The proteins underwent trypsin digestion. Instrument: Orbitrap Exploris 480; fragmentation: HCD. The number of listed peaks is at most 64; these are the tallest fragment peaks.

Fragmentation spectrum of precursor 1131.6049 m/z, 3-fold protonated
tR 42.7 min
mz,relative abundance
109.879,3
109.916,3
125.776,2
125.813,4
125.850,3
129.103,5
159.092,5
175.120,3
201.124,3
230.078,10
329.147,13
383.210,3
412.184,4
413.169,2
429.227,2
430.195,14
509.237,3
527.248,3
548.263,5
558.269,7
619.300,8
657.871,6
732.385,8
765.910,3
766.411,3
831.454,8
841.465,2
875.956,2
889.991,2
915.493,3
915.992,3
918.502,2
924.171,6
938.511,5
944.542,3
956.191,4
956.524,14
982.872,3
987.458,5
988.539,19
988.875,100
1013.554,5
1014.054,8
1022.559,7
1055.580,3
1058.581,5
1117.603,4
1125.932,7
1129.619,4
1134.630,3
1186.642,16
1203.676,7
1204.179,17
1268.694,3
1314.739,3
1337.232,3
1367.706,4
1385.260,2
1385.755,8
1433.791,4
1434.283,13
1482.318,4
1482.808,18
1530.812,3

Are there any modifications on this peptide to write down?
Modifications to report: none.

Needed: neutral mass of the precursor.
It is 3391.793 Da, since (m/z − 1.00728) × 3 gives that value.

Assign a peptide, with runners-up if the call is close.
1) NDVTPPPHEPGLLPVWLSEKGANLVIAGGMGAR, near certain

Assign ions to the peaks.
159.092 [immonium W] | 175.120 [y_1] | 201.124 [int. VT] | 230.078 [b_2] | 329.147 [b_3] | 383.210 [int. PVW] | 412.184 [b_4-H2O] | 413.169 [b_4-NH3] | 429.227 [int. PPPH] | 430.195 [b_4] | 509.237 [b_5-H2O] | 527.248 [b_5] | 548.263 [y_6] | 558.269 [int. PPPHE] | 619.300 [y_7] | 657.871 [y_14 2+] | 732.385 [y_8] | 765.910 [y_16 2+] | 766.411 [y_16 2+ isotope] | 831.454 [y_9] | 915.493 [y_18 2+] | 915.992 [y_18 2+ isotope] | 944.542 [y_10] | 987.458 [b_9] | 1013.554 [y_20 2+] | 1014.054 [y_20 2+ isotope] | 1058.581 [y_11] | 1125.932 [prec-NH3 3+] | 1129.619 [y_12] | 1186.642 [y_13] | 1203.676 [y_24 2+] | 1204.179 [y_24 2+ isotope] | 1314.739 [y_14] | 1367.706 [b_13] | 1385.260 [y_27 2+] | 1433.791 [y_28 2+] | 1434.283 [y_28 2+ isotope] | 1482.318 [y_29 2+] | 1530.812 [y_16]

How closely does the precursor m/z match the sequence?
The deviation from the calculated m/z of 1131.5976 is +6.4 ppm.